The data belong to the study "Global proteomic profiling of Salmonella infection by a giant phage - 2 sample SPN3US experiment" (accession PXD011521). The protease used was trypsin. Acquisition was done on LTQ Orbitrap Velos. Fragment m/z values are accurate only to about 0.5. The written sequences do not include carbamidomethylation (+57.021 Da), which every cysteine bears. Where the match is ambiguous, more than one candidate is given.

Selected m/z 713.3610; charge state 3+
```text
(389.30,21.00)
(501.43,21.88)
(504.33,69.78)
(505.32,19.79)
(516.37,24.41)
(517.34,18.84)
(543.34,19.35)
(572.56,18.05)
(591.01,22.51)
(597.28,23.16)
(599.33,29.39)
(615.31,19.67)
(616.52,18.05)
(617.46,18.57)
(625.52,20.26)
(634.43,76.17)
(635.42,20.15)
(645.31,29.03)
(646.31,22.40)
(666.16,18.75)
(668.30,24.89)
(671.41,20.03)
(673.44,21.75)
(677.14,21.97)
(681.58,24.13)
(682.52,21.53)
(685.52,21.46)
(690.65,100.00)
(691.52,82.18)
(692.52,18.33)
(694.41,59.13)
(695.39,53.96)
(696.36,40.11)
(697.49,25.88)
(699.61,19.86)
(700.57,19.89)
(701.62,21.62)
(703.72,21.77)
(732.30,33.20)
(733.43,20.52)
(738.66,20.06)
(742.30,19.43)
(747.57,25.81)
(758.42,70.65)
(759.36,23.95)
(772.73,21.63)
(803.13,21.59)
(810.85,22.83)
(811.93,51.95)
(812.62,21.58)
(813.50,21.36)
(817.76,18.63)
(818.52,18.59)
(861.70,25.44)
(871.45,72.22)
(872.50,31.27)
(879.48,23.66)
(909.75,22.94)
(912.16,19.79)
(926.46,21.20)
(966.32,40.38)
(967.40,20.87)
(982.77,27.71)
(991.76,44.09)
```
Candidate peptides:
1. GVEMVEILSTLSM[Oxidation]DIDTLR - 99%
PTMs: oxidation on M13 | Formula: C90H156N22O33S2 | Calculated mass: 2137.0647 Da | Precursor error: -1.6 ppm | Intensity explained: 47% | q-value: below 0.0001
Fragment ions:
389.30	y3
504.33	y4
617.46	y5
732.30	y6
879.48	y7
966.32	y8
591.01	y10++
634.43	y11++
690.65	y12++
747.57	y13++
811.93	y14++
861.70	y15++
991.76	y17++
516.37	b5
645.31	b6
758.42	b7
871.45	b8
599.33	y5-H2O
505.32	y4 isotope
733.43	y6 isotope
759.36	b7 isotope
872.50	b8 isotope
967.40	y8 isotope